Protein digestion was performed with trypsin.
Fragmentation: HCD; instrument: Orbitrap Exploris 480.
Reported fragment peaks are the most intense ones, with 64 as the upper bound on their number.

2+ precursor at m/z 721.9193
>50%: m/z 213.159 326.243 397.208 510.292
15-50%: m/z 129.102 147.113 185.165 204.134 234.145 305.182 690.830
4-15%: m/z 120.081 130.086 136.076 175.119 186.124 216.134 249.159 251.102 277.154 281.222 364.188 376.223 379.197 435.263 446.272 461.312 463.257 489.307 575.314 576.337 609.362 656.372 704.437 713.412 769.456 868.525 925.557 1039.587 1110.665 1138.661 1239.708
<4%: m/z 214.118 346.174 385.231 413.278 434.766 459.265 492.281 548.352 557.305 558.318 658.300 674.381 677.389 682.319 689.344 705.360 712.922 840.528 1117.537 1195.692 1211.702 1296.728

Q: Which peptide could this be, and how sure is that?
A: REGTLVLVGNVTGK
Probability correct: 0.99

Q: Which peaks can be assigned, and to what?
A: 129.10 [y1-H2O], 130.09 [y1-NH3], 147.11 [y1], 186.12 [y2-H2O], 204.13 [y2], 305.18 [y3], 326.24 [int LVL], 376.22 [b7-H2O++], 385.23 [b7++], 434.77 [b8++], 435.26 [y9-NH3++], 557.31 [b5], 575.31 [y6], 656.37 [b6], 674.38 [y7], 713.41 [precursor-NH3++], 769.46 [b7], 840.53 [a8], 868.53 [b8], 1039.59 [b10], 1110.67 [a11], 1138.66 [b11], 1239.71 [b12], 1296.73 [b13]

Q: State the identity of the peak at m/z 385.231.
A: For m/z 385.231, the assignment is b7++: the first 7 residues (REGTLVL), charge 2+.

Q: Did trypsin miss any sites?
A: 1: after R1.